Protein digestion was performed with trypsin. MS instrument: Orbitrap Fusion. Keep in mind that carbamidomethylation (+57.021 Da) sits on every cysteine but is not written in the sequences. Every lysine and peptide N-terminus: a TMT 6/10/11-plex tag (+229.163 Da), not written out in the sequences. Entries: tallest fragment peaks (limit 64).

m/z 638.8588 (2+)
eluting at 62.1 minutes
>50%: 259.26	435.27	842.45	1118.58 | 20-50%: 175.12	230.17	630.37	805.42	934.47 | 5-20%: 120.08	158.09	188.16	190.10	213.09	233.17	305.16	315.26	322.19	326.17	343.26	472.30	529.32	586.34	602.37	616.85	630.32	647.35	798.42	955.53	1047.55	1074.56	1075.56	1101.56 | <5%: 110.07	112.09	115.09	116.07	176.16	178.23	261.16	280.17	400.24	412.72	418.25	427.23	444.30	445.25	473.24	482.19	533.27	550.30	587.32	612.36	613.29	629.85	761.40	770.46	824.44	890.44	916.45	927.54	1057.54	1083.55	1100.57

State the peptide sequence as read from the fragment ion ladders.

With a charge of 2+, the precursor at m/z 638.8588 amounts to 1275.703 Da as a neutral molecule.

y series | from C-terminus | start H2O + H+ (19.018):
y1 175.12: +156.10 = R
y2 322.19: +147.07 = F
y3 435.27: +113.08 = L/I
y4 550.30: +115.03 = D
y5 647.35: +97.05 = P
y7 805.42: +158.07 = a mass that would fit A + S, or G + T
y8 934.47: +129.05 = E
Spacing between the final y ion and MH+: 342.24 = L/I with the terminal +229.16

The b ladder begins at 1.007 (a proton) and is read from the N-terminus:
b1 343.26: +342.25 = L/I with the terminal +229.16
b2 472.30: +129.04 = E
b3 529.32: +57.02 = G
b4 630.37: +101.05 = T
b6 842.45: +212.08 = a mass that would fit D + P
b7 955.53: +113.08 = L/I
Taking water and the last b ion from MH+ leaves 303.17 = a mass that would fit F + R

The spectrum is assigned to IEGTPDLFR, calculated mass 1275.703 Da. These steps cannot tell L from I.

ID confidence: 99%
Ion assignments:
112.09 imm(R-17)
120.08 imm(F)
158.09 y1-17
175.12 y1
213.09 PD internal
230.17 intact tag
233.17 LF-28 internal
261.16 LF internal
305.16 y2-17
315.26 a1
322.19 y2
326.17 PDL internal
343.26 b1
418.25 y3-17
435.27 y3
444.30 a2
472.30 b2
473.24 PDLF internal
529.32 b3
533.27 y4-17
550.30 y4
602.37 a4
612.36 b4-18
629.85 parent-18^2+
630.32 y5-17
630.37 b4
647.35 y5
805.42 y7
824.44 b6-18
842.45 b6
916.45 y8-18
927.54 a7
934.47 y8
955.53 b7